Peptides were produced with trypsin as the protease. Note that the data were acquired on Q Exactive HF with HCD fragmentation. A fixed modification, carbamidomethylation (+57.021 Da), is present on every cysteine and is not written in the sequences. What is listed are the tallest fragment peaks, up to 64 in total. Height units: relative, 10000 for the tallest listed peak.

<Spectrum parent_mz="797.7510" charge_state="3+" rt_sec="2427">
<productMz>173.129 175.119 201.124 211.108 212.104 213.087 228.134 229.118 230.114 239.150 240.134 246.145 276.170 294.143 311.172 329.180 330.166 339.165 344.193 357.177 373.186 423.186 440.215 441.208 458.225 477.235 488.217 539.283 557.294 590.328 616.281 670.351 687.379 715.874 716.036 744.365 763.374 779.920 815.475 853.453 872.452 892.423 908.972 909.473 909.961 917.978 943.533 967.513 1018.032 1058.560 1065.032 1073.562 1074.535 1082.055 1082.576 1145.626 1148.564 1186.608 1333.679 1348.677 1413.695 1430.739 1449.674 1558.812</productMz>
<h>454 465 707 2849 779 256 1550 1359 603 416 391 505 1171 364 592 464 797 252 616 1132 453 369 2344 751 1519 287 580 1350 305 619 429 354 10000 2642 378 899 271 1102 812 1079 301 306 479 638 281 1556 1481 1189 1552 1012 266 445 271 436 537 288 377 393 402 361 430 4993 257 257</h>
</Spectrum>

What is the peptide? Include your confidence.
[+42.0106]-SVQTVEFKPFQDQKPGTSGLR [0.99]

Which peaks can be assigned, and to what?
- 175.119: y1
- 590.328: y6
- 687.379: y7
- 344.193: y7^2+
- 815.475: y8
- 943.533: y9
- 1186.608: y11
- 1430.739: y13
- 715.874: y13^2+
- 779.920: y14^2+
- 853.453: y15^2+
- 917.978: y16^2+
- 967.513: y17^2+
- 1018.032: y18^2+
- 1082.055: y19^2+
- 229.118: b2
- 357.177: b3
- 458.225: b4
- 557.294: b5
- 1058.560: b9
- 1333.679: b11
- 670.351: y7-NH3
- 908.972: y16-H2O^2+
- 211.108: b2-H2O
- 339.165: b3-H2O
- 440.215: b4-H2O
- 539.283: b5-H2O
- 201.124: a2
- 329.180: a3
- 212.104: internal QT-H2O
- 228.134: internal VQ
- 230.114: internal QT
- 276.170: internal FK
- 330.166: internal TVE
- 373.186: internal PFQ
- 477.235: internal TVEF
- 488.217: internal PFQD
- 744.365: internal PFQDQK
- 909.473: y16-H2O^2+ isotope